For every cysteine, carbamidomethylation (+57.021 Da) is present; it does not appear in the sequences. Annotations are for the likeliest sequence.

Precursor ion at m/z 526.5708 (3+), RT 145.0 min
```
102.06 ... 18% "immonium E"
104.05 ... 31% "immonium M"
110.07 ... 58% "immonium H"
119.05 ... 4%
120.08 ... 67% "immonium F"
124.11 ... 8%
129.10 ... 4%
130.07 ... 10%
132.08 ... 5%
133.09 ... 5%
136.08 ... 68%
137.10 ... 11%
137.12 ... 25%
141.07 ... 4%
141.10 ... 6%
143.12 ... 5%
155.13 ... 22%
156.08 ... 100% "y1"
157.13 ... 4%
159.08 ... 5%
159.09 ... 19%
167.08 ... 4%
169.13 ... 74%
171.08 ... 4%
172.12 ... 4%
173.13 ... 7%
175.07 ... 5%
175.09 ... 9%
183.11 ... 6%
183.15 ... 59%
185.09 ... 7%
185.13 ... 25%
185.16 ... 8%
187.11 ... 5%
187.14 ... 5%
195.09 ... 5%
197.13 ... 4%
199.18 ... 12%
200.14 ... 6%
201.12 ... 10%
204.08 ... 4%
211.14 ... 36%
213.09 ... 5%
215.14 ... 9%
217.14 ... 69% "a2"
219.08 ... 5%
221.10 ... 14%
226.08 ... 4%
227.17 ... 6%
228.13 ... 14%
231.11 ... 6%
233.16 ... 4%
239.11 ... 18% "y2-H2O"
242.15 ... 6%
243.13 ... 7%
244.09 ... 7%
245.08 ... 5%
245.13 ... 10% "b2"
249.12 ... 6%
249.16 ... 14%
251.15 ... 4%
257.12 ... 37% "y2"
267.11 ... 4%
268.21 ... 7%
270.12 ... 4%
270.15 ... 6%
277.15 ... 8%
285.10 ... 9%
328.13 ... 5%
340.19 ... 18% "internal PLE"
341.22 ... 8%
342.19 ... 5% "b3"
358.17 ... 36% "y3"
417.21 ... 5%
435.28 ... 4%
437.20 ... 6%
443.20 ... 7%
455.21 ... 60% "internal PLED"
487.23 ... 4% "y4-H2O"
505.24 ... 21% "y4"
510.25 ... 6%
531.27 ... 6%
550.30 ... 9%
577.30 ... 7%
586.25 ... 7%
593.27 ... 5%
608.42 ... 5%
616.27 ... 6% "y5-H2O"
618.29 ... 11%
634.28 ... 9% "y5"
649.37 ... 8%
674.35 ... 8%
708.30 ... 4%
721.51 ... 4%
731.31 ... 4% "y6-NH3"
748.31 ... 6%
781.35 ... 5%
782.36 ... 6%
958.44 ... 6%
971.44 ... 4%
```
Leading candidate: IMPLEDMNEFTTH
Match probability: 99%
Modifications: none | Molecular formula: C68H104N16O23S2 | Error: +0.3 ppm | Share of listed intensity explained: 42% | Protein: Replication protein A 32 kDa subunit (RPA2, P15927) | Position in protein: 146-158 | Protein's organism: Homo sapiens | Measured neutral mass: 1576.691 Da

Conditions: Origin (species): Homo sapiens. Frag. method: HCD.